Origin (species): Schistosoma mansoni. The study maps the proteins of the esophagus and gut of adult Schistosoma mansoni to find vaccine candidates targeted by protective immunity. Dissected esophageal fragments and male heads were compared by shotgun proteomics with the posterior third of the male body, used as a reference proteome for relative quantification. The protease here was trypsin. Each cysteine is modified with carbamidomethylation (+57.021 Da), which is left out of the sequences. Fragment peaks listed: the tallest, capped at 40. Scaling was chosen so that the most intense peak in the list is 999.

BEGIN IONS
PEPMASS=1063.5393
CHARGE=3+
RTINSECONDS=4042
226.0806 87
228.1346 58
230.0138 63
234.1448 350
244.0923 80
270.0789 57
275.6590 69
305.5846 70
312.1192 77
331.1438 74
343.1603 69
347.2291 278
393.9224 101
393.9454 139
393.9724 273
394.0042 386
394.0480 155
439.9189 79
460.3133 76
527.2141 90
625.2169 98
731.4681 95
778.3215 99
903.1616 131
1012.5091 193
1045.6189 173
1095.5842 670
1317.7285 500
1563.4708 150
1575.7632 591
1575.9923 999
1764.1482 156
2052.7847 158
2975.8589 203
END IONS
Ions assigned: 234.1448 = y2 | 347.2291 = y3 | 460.3133 = y4 | 731.4681 = y7 | 1045.6189 = y11 | 1317.7285 = y15 | 312.1192 = b3-H2O | 527.2141 = b5-H2O | 228.1346 = internal LGG
Rank 1: EAENTDSLQGFQLTHSLGGGTGSGLGTLLISK
Estimated confidence: low
Other candidates: n/a
Neutral mass: 3187.596 Da